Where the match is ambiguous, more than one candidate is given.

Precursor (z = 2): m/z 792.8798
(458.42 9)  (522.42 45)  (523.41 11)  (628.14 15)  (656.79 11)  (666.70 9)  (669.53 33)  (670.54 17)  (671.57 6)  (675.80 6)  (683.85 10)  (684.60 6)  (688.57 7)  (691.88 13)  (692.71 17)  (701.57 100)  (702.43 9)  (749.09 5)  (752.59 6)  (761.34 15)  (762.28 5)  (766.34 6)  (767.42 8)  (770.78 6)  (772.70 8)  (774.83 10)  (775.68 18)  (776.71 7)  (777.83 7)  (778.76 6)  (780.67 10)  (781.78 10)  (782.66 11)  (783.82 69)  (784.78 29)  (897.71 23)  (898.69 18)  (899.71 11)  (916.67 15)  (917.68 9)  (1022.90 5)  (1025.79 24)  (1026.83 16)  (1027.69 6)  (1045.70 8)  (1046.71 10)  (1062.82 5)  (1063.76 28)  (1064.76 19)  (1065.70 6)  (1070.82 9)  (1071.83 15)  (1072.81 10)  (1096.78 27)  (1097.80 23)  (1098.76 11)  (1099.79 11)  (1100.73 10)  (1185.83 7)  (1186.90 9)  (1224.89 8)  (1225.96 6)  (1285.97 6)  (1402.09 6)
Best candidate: AMASQAQDLFSLM[Oxidation]R (confidence 99%)
Molecular formula: C66H109N19O22S2
Mass error: +0.9 ppm
Share of listed intensity explained: 44%
Bond coverage: 8 of 13
Observed mass: 1583.745 Da
What each peak is: 522.42 = y4; 523.41 = y4 isotope; 656.79 = y11 2+; 669.53 = y5; 688.57 = b7; 782.66 = y6; 783.82 = precursor-H2O 2+; 897.71 = y7; 916.67 = b9; 917.68 = b9 isotope; 1025.79 = y8; 1026.83 = y8 isotope; 1045.70 = b10-H2O; 1046.71 = b10-NH3; 1063.76 = b10; 1064.76 = b10 isotope; 1096.78 = y9; 1097.80 = y9 isotope; 1224.89 = y10; 1225.96 = y10 isotope

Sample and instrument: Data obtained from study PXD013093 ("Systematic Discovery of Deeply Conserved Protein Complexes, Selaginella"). Sample species: Selaginella moellendorffii. Recorded for this sample: run type: fraction series; material: green tissue; extract: native protein extract, size exclusion chromatography; fraction: SEC fraction 20. Protein cleavage by trypsin. Spectra from Orbitrap Fusion Lumos. Expect fragment mass errors of up to 0.5 m/z.